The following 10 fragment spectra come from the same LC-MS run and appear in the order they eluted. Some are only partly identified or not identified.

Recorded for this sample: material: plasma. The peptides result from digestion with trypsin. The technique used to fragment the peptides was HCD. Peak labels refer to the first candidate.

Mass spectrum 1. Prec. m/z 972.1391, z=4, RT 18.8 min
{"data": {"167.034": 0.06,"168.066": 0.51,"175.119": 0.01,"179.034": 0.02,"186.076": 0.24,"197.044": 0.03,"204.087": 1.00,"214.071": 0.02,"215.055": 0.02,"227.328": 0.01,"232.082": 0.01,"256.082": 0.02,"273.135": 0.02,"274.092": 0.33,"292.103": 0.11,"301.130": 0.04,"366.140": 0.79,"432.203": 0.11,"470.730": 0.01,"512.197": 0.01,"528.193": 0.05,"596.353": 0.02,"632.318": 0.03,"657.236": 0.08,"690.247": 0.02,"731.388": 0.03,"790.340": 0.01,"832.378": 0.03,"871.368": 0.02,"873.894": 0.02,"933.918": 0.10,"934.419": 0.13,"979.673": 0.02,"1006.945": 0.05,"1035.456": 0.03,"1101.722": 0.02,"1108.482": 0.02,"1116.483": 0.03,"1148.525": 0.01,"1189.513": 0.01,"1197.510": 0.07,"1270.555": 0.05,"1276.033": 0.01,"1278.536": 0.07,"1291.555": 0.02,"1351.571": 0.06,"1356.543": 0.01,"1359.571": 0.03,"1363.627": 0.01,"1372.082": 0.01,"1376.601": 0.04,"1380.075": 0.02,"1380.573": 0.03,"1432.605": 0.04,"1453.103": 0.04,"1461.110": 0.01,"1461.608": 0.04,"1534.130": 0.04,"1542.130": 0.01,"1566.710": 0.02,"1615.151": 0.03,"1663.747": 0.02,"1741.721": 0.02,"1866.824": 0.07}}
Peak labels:
175.119 y1
432.203 y3
632.318 y5
731.388 y6
1363.627 y12
301.130 b2
273.135 a2
168.066 HexNAc-2H2O oxonium
186.076 HexNAc-H2O oxonium
204.087 HexNAc oxonium
274.092 NeuAc-H2O oxonium
292.103 NeuAc oxonium
366.140 HexHexNAc oxonium
512.197 HexHexNAcFuc oxonium
528.193 Hex2HexNAc oxonium
657.236 HexHexNAcNeuAc oxonium
832.378 Y0(2+)
933.918 Y1(2+)
1006.945 Y1+Fuc(2+)
1035.456 Y2(2+)
1108.482 Y2+Fuc(2+)
1116.483 Y3(2+)
1197.510 Y4(2+)
1278.536 Y5(2+)
1663.747 Y0
1866.824 Y1
934.419 Y1(2+) M+1
Top hit: HYTN[+2221.7878]SSQDVTVPC[+57.0215]R (90%)
Bond coverage: 5 of 13
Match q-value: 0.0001
Precursor neutral mass: 3884.527 Da
Order not fixed by the main ion series: H1-Y2, T3-D8, T10-V11, P12-C13

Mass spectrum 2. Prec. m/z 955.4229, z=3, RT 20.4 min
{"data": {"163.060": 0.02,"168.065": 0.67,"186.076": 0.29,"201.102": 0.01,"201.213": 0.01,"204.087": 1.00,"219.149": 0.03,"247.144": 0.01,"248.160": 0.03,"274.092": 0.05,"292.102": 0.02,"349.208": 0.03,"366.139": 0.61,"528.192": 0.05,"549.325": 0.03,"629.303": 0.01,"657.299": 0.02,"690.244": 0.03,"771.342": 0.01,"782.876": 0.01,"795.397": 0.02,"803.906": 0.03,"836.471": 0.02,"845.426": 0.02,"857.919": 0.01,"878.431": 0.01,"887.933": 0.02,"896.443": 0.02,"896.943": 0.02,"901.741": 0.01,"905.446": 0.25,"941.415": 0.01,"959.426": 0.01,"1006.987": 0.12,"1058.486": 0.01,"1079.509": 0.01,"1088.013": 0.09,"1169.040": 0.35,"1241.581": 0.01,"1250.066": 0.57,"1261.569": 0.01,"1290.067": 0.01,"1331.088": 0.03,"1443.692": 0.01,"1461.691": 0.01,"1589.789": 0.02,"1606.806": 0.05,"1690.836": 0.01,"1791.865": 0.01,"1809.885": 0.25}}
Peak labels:
248.160 y2
349.208 y3
549.325 y5
836.471 y8
247.144 b2
657.299 b6
771.342 b7
959.426 b9
1058.486 b10
941.415 b9-18
1241.581 b12-17
219.149 a2
629.303 a6
168.065 HexNAc-2H2O oxonium
186.076 HexNAc-H2O oxonium
204.087 HexNAc oxonium
366.139 HexHexNAc oxonium
528.192 Hex2HexNAc oxonium
803.906 Y0(2+)
905.446 Y1(2+)
1006.987 Y2(2+)
1088.013 Y3(2+)
1169.040 Y4(2+)
1250.066 Y5(2+)
1606.806 Y0
1809.885 Y1
Top hit: FVEGSHNSTVSLTTK with an N-glycan of about 1257 Da, composition not settled (90%)
Precursor neutral mass: 2863.247 Da

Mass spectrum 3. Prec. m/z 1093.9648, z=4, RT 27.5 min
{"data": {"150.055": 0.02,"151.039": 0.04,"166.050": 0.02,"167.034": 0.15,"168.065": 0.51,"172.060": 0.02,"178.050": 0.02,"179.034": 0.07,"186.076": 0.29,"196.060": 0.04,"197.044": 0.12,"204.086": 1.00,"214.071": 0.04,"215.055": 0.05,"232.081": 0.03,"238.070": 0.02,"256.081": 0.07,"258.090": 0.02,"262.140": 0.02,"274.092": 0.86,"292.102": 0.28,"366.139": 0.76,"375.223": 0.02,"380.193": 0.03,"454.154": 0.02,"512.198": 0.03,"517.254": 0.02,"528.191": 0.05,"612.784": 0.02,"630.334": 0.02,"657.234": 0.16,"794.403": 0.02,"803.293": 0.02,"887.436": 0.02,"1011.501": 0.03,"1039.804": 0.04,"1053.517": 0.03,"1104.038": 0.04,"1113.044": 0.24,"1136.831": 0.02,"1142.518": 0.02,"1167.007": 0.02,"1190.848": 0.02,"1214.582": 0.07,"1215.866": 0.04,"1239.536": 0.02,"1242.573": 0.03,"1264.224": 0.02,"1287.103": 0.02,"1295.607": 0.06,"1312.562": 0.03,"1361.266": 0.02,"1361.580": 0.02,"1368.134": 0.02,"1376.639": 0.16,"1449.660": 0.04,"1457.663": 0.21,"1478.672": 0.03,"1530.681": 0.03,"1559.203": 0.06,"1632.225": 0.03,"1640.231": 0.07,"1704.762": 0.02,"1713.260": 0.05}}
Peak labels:
262.140 y2
375.223 y3
794.403 y7
380.193 b3
517.254 b4
630.334 b5
887.436 b7
168.065 HexNAc-2H2O oxonium
186.076 HexNAc-H2O oxonium
204.086 HexNAc oxonium
274.092 NeuAc-H2O oxonium
292.102 NeuAc oxonium
366.139 HexHexNAc oxonium
512.198 HexHexNAcFuc oxonium
528.191 Hex2HexNAc oxonium
657.234 HexHexNAcNeuAc oxonium
1011.501 Y0(2+)
1113.044 Y1(2+)
1214.582 Y2(2+)
1295.607 Y3(2+)
1376.639 Y4(2+)
1457.663 Y5(2+)
Top hit: ELHHLQEQN[+2350.8304]VSNAFLDK (90%)
Bond coverage: 7 of 16
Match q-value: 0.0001
Precursor neutral mass: 4371.830 Da
Order not fixed by the main ion series: E1-H3, Q6-E7, Q8-V10, S11-F14, D16-K17

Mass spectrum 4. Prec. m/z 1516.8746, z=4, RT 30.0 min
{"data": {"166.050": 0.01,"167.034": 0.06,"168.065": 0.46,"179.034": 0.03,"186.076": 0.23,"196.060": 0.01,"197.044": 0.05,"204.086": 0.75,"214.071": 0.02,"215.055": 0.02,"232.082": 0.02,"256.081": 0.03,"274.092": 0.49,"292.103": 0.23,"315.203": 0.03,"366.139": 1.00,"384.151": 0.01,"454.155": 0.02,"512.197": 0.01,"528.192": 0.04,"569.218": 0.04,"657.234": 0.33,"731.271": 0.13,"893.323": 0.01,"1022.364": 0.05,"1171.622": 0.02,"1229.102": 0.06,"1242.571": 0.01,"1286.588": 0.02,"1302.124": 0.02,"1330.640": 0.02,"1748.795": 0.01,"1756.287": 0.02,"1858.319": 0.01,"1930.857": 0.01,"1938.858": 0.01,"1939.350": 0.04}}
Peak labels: -
Top hit: unidentified
Precursor neutral mass: 6063.469 Da

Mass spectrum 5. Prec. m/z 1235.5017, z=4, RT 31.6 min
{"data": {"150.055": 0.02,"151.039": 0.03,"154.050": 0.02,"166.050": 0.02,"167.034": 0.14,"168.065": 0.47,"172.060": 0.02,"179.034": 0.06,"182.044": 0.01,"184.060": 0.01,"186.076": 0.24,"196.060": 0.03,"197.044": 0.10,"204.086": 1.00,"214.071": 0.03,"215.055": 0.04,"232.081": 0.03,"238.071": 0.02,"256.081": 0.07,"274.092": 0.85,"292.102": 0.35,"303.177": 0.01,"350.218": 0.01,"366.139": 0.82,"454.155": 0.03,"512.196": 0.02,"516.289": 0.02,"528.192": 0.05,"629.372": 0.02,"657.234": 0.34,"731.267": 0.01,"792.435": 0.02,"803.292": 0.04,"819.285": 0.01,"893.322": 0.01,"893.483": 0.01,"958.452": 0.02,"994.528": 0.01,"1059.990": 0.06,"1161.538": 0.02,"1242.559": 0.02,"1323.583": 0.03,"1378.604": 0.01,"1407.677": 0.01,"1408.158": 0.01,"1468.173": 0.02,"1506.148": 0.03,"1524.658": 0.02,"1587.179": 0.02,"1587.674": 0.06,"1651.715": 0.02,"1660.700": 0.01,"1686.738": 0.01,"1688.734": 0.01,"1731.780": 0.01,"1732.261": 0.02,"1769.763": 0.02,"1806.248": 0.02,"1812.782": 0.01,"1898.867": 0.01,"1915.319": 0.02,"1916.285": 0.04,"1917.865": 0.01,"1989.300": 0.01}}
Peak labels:
303.177 y2
516.289 y4
629.372 y5
792.435 y6
893.483 y7
994.528 y8
168.065 HexNAc-2H2O oxonium
186.076 HexNAc-H2O oxonium
204.086 HexNAc oxonium
274.092 NeuAc-H2O oxonium
292.102 NeuAc oxonium
366.139 HexHexNAc oxonium
528.192 Hex2HexNAc oxonium
657.234 HexHexNAcNeuAc oxonium
958.452 Y0(2+)
1059.990 Y1(2+)
1161.538 Y2(2+)
1242.559 Y3(2+)
1323.583 Y4(2+)
Top hit: QDQC[+57.0215]IYNTTYLNVQR, glycosylated (about 3023 Da of glycan, composition uncertain) (90%)
Precursor neutral mass: 4937.978 Da

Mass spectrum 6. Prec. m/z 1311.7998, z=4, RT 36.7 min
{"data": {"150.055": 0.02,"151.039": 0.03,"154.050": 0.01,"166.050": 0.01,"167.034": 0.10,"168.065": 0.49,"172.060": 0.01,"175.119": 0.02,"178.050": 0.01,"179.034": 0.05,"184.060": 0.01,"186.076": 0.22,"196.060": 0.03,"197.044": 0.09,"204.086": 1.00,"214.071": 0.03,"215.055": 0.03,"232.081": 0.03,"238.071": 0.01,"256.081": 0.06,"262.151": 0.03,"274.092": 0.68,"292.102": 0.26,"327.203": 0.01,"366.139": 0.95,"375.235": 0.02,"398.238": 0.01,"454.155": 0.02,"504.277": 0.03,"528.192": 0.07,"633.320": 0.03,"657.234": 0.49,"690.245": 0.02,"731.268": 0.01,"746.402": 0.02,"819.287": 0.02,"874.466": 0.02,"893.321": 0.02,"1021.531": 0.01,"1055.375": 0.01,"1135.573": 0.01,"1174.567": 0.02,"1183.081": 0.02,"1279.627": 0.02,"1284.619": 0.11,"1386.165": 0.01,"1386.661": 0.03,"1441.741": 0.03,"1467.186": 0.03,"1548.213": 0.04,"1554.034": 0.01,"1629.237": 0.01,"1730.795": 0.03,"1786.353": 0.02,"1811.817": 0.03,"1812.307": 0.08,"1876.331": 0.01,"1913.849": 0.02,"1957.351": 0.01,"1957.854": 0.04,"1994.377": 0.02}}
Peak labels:
175.119 y1
262.151 y2
375.235 y3
504.277 y4
633.320 y5
746.402 y6
874.466 y7
1021.531 y8
1135.573 y9
1279.627 y11
327.203 b4
398.238 b5
168.065 HexNAc-2H2O oxonium
186.076 HexNAc-H2O oxonium
204.086 HexNAc oxonium
274.092 NeuAc-H2O oxonium
292.102 NeuAc oxonium
366.139 HexHexNAc oxonium
528.192 Hex2HexNAc oxonium
657.234 HexHexNAcNeuAc oxonium
1183.081 Y0(2+)
1284.619 Y1(2+)
1386.165 Y2(2+)
1467.186 Y3(2+)
1548.213 Y4(2+)
1629.237 Y5(2+)
1386.661 Y2(2+) M+1
Top hit: AALAAFNAQNNGSNFQLEEISR with an N-glycan of about 2879 Da, composition not settled (90%)
Precursor neutral mass: 5243.170 Da

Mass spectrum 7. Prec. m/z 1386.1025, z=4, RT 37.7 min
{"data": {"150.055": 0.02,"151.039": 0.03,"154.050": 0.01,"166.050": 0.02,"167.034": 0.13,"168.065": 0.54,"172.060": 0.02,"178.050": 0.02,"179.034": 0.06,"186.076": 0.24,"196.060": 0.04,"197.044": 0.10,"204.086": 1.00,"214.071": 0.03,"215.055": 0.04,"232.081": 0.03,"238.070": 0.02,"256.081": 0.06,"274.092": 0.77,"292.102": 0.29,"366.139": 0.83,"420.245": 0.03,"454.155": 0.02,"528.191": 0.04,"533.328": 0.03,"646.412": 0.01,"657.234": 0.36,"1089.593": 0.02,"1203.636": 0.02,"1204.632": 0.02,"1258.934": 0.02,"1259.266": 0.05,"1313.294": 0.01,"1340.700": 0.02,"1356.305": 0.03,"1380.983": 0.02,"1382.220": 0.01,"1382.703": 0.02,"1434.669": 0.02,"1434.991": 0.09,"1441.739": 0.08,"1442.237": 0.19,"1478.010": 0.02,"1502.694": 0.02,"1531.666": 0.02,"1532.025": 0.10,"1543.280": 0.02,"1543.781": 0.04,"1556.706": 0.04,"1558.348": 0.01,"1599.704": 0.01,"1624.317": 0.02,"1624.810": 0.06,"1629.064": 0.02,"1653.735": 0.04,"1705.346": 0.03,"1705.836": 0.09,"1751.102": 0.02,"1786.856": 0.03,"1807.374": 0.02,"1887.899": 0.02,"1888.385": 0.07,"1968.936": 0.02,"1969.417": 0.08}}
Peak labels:
420.245 y4
533.328 y5
646.412 y6
1089.593 y9
1203.636 y10
168.065 HexNAc-2H2O oxonium
186.076 HexNAc-H2O oxonium
204.086 HexNAc oxonium
274.092 NeuAc-H2O oxonium
292.102 NeuAc oxonium
366.139 HexHexNAc oxonium
528.191 Hex2HexNAc oxonium
657.234 HexHexNAcNeuAc oxonium
1441.739 Y1(2+)
1543.280 Y2(2+)
1624.317 Y3(2+)
1204.632 y10 M+1
1442.237 Y1(2+) M+1
1543.781 Y2(2+) M+1
1624.810 Y3(2+) M+1
Top hit: MVSHHN[+2861.0001]LTTGATLINEQWLLTTAK with an M+1 precursor (90%)
Bond coverage: 5 of 23
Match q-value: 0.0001
Precursor neutral mass: 5540.381 Da (M+1 peak)
Order not fixed by the main ion series: M1-I14, E16-W18, T21-K24

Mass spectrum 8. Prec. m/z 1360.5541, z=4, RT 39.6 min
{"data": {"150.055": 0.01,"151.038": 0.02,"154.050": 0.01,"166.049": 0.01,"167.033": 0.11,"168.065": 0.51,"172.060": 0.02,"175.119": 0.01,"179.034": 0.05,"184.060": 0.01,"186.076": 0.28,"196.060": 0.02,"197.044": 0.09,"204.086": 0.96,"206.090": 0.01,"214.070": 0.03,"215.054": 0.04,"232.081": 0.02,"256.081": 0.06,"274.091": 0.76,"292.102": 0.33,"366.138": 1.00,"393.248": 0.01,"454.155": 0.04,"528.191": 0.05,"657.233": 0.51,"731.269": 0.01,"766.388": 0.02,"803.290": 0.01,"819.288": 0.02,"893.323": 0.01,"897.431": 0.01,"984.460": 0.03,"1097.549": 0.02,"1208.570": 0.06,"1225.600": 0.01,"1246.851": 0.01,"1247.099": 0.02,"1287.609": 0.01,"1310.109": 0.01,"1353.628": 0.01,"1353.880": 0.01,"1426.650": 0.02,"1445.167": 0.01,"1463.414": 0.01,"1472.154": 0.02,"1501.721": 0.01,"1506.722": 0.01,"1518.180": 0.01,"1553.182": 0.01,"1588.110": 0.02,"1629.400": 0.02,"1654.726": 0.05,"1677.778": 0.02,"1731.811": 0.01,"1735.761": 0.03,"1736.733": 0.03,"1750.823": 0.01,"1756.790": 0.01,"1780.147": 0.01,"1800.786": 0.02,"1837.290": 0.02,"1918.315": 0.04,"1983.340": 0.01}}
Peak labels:
393.248 y3
766.388 y7
897.431 y8
984.460 y9
1097.549 y10
1225.600 y11
1208.570 y11-17
168.065 HexNAc-2H2O oxonium
186.076 HexNAc-H2O oxonium
204.086 HexNAc oxonium
274.091 NeuAc-H2O oxonium
292.102 NeuAc oxonium
366.138 HexHexNAc oxonium
528.191 Hex2HexNAc oxonium
657.233 HexHexNAcNeuAc oxonium
1310.109 Y2(2+)
1472.154 Y4(2+)
1553.182 Y5(2+)
Top hit: TLN[+3226.1323]QSSDELQLSMGNAMFVK (90%)
Bond coverage: 6 of 19
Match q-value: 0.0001
Precursor neutral mass: 5438.187 Da
Order not fixed by the main ion series: T1-L9, G14-M17, F18-K20

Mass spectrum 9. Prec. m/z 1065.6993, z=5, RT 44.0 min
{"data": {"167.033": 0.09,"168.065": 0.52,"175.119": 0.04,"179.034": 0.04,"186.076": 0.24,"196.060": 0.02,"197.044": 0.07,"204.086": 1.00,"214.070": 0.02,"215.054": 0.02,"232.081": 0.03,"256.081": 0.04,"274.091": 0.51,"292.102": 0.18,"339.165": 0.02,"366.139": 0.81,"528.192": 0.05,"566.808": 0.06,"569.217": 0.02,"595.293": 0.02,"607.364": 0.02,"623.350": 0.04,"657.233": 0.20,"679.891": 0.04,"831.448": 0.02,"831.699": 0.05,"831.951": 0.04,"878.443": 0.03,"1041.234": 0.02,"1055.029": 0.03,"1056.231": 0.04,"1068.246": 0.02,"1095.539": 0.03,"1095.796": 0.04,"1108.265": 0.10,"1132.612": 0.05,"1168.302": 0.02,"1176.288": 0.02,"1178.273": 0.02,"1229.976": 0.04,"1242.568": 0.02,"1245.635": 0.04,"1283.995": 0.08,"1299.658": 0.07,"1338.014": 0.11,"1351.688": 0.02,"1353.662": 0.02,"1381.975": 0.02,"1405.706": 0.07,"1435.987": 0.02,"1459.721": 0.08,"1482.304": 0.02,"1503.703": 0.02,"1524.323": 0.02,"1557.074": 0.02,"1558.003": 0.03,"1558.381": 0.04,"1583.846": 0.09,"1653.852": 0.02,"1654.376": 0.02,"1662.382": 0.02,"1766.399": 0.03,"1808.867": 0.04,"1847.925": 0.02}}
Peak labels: -
Top hit: no confident match
Precursor neutral mass: 5323.460 Da

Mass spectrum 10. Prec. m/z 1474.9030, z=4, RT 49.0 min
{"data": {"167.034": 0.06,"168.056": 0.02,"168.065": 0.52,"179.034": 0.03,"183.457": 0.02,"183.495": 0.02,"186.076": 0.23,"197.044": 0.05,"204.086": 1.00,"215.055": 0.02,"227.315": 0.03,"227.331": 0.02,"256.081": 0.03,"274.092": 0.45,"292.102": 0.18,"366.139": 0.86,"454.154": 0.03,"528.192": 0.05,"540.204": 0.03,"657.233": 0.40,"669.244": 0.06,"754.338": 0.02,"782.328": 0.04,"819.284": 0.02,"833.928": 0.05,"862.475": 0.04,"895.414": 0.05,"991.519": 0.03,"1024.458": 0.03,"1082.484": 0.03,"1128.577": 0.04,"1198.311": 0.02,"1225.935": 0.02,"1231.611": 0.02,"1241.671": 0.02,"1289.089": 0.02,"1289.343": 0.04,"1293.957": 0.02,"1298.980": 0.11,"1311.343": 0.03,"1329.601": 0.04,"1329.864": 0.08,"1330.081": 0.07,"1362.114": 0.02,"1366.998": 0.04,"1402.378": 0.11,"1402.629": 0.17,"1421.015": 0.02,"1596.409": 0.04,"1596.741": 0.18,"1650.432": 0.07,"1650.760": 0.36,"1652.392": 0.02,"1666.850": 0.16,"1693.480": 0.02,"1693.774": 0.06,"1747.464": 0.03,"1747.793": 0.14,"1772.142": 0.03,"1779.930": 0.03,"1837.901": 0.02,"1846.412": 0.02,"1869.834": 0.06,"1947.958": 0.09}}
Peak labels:
862.475 y7
991.519 y8
1128.577 y9
1241.671 y10
1666.850 y14
833.928 y14(2+)
1779.930 y15
540.204 b5
669.244 b6
782.328 b7
895.414 b8
1024.458 b9
754.338 a7
168.065 HexNAc-2H2O oxonium
186.076 HexNAc-H2O oxonium
204.086 HexNAc oxonium
274.092 NeuAc-H2O oxonium
292.102 NeuAc oxonium
366.139 HexHexNAc oxonium
528.192 Hex2HexNAc oxonium
657.233 HexHexNAcNeuAc oxonium
1298.980 Y1(3+)
1846.412 Y0(2+)
1947.958 Y1(2+)
Top hit: ADTHDEILEGLNFN[+2204.7724]LTEIPEAQIHEGFQELLR (90%)
Bond coverage: 11 of 31
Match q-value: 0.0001
Precursor neutral mass: 5895.583 Da
Order not fixed by the main ion series: A1-D5, G10-E17, P19-Q22, G26-R32